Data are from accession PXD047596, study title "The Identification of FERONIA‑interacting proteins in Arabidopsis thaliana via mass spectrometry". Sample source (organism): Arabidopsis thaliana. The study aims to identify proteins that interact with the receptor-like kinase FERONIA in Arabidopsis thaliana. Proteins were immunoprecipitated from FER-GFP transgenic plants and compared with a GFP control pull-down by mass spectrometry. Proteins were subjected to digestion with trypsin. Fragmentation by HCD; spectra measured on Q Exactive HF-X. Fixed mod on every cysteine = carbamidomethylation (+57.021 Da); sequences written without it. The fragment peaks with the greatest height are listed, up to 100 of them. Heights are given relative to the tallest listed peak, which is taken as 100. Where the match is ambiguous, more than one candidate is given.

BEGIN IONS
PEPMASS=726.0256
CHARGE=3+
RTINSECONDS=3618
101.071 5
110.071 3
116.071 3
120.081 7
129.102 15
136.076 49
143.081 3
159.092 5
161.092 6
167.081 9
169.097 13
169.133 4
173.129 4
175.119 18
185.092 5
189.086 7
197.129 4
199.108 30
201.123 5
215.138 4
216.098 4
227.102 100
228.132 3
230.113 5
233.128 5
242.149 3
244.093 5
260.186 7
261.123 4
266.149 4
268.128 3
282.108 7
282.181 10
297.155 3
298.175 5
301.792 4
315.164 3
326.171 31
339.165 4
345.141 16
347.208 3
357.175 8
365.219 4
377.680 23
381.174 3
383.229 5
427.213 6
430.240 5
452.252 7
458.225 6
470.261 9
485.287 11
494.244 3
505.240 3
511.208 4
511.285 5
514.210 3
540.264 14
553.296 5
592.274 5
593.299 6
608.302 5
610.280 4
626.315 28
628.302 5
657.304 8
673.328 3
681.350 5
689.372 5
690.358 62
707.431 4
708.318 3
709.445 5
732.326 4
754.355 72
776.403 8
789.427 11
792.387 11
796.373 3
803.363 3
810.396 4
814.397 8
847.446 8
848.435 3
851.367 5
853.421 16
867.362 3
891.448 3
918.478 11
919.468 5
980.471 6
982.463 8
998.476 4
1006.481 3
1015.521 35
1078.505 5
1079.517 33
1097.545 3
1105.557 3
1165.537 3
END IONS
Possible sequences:
1. TSPALTQDPSVPEVPYM[Oxidation]TAR (99%)
Error: +1.5 ppm
Bond coverage: 13 of 19
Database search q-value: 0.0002
Order not fixed by the main ion series: T1-S2, P3-A4, T6-D8, P9-S10, T18-A19
Fragment annotation:
* 101.071 = immonium Q
* 136.076 = immonium Y
* 161.092 = a2
* 175.119 = y1
* 189.086 = b2
* 268.128 = b3-H2O
* 282.181 = internal-PAL
* 326.171 = internal-VPE
* 339.165 = b4-H2O
* 345.141 = internal-TQD
* 347.208 = y3
* 357.175 = b4
* 377.680 = y6²⁺
* 383.229 = internal-PALT
* 427.213 = y7²⁺
* 430.240 = y4-CH4SO
* 452.252 = b5-H2O
* 458.225 = internal-LTQD
* 470.261 = b5
* 494.244 = y4
* 511.285 = internal-PALTQ
* 540.264 = y9²⁺
* 553.296 = b6-H2O
* 593.299 = y5-CH4SO
* 626.315 = internal-PALTQD
* 657.304 = y5
* 673.328 = y12-NH3²⁺
* 681.350 = b7-H2O
* 690.358 = y6-CH4SO
* 754.355 = y6
* 789.427 = y7-CH4SO
* 796.373 = b8-H2O
* 814.397 = b8
* 853.421 = y7
* 980.471 = b10-H2O
* 982.463 = y8
* 998.476 = b10
* 1015.521 = y9-CH4SO
* 1079.517 = y9
* 1097.545 = b11